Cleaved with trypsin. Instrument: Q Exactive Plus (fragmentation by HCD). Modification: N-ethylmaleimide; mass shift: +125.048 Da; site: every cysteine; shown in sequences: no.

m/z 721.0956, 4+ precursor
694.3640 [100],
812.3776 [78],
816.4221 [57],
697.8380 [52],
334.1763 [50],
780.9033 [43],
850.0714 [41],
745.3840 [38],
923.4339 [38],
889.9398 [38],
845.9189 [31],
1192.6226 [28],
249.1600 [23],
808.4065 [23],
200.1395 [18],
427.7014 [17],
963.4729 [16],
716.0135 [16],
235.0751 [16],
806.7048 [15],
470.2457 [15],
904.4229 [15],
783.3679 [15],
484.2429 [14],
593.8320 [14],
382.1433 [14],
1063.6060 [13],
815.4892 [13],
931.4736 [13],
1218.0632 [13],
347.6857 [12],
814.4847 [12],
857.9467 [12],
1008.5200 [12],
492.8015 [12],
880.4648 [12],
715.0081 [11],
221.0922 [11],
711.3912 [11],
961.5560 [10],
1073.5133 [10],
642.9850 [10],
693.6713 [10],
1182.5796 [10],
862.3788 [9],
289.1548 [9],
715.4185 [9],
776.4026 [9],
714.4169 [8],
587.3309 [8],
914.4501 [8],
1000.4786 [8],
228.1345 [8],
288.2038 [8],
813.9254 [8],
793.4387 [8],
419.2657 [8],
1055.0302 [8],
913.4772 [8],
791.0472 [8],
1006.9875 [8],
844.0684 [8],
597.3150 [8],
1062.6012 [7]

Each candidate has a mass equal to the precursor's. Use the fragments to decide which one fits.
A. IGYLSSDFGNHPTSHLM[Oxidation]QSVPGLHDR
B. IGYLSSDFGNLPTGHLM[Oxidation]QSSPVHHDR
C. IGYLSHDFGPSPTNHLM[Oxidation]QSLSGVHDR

A, sequence IGYLSSDFGNHPTSHLM[Oxidation]QSVPGLHDR.

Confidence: 99%
Assigned peaks: b3 = 334.1763, y6^2 = 347.6857, y5 = 597.3150, y6 = 694.3640, y19^3 = 716.0135, y7-NH3 = 776.4026, y21^3 = 783.3679, y7 = 793.4387, y22^3 = 812.3776, y15-CH4SO^2 = 813.9254, y15^2 = 845.9189, y23^3 = 850.0714, y8 = 880.4648, y24^3 = 904.4229, y16^2 = 914.4501, y25^3 = 923.4339, y9 = 1008.5200, y19^2 = 1073.5133, y22^2 = 1218.0632